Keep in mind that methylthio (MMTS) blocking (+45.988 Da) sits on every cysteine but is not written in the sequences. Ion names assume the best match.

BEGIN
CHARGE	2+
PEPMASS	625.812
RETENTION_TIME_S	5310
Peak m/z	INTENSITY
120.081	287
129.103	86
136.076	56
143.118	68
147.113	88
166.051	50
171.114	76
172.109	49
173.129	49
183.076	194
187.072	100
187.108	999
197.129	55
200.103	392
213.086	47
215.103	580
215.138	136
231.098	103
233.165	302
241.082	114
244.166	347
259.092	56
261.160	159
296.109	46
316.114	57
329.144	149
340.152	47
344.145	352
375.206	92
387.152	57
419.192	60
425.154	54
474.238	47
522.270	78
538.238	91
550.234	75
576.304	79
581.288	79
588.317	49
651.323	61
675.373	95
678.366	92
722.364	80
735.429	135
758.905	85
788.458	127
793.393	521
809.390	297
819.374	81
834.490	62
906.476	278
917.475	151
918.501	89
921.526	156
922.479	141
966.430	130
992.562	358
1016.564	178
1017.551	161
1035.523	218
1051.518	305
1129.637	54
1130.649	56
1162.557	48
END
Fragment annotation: 147.113 -> y1 +K | 296.109 -> y2 +C | 425.154 -> y3 +E | 538.238 -> y4 +L | 651.323 -> y5 +L | 722.364 -> y6 +A | 809.390 -> y7 +S | 922.479 -> y8 +L | 1051.518 -> y9 +E | 200.103 -> b2 +AQ | 329.144 -> b3 +E | 129.103 -> y1-H2O | 1162.557 -> y10-NH3 | 581.288 -> y10-H2O²⁺ | 183.076 -> b2-NH3 | 172.109 -> a2
Candidate: AQELSALLECK
Match confidence: 0.99
Modifications: only the fixed ones; Elemental formula: C52H91N13O18S2; Theoretical neutral mass: 1249.6046 Da; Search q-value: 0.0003

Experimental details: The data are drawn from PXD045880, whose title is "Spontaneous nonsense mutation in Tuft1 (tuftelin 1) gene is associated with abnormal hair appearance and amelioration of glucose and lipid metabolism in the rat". The sample is from Rattus norvegicus. Sample details: strain: BXH6 recombinant inbred; material: liver; genotype: wild type. The peptides come from proteins digested with trypsin. The instrument was Orbitrap Exploris 480, and the fragmentation method was HCD.